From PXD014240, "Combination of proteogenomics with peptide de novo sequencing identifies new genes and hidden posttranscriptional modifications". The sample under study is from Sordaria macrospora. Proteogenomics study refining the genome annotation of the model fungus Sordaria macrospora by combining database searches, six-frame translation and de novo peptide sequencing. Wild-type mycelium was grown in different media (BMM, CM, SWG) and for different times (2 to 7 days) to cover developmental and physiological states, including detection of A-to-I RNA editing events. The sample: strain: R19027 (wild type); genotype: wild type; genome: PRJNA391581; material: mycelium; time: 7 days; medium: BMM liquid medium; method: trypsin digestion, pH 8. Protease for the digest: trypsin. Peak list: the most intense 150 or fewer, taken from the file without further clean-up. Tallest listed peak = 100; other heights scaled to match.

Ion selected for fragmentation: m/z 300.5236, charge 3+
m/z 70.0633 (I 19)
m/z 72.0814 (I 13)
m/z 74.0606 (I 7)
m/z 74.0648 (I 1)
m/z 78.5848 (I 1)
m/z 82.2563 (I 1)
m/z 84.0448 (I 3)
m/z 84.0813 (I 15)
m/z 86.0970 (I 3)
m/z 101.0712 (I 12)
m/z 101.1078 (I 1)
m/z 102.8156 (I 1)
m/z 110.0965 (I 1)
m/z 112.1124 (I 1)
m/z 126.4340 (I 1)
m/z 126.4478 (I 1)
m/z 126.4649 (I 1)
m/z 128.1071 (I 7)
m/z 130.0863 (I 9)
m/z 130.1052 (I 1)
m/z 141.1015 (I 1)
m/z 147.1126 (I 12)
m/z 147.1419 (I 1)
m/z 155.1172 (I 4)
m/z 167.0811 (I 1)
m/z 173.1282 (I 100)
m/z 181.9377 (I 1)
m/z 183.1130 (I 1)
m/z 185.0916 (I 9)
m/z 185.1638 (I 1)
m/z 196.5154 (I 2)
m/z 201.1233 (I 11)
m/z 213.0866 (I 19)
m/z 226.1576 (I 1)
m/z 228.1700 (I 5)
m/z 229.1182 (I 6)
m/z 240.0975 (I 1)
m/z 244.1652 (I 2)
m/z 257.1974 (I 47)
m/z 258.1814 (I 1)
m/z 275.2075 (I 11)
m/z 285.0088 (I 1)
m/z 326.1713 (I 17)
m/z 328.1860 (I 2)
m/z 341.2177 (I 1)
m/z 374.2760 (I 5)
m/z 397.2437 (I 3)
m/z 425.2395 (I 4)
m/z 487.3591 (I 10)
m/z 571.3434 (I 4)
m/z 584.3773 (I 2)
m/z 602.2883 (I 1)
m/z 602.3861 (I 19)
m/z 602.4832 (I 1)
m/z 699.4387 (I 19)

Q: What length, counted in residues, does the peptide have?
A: The peptide is 8 residues long.

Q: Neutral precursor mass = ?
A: That works out to 898.549 Da: (m/z − 1.00728) × 3.

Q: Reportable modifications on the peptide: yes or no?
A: None to report.

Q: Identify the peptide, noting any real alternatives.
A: TVPDLVKK
Certainty: 99%

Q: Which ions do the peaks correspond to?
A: imm P at 70.0633, imm V at 72.0814, y1^2+ at 74.0606, imm K-NH3 at 84.0813, imm L/I at 86.0970, imm K at 101.1078, y1-NH3 at 130.0863, y1 at 147.1126, a2 at 173.1282, b2-H2O at 183.1130, PD-CO internal at 185.0916, b2 at 201.1233, PD internal at 213.0866, VK internal at 228.1700, DL internal at 229.1182, y2-H2O at 257.1974, y2-NH3 at 258.1814, y2 at 275.2075, PDL internal at 326.1713, DLV internal at 328.1860, y6-H2O^2+ at 341.2177, y3 at 374.2760, VPDL internal at 425.2395, y4 at 487.3591, y5-H2O at 584.3773, y5 at 602.3861, y6 at 699.4387

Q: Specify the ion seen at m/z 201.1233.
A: At m/z 201.1233 the ion is b2, which denotes the first 2 residues (TV), charge 1+.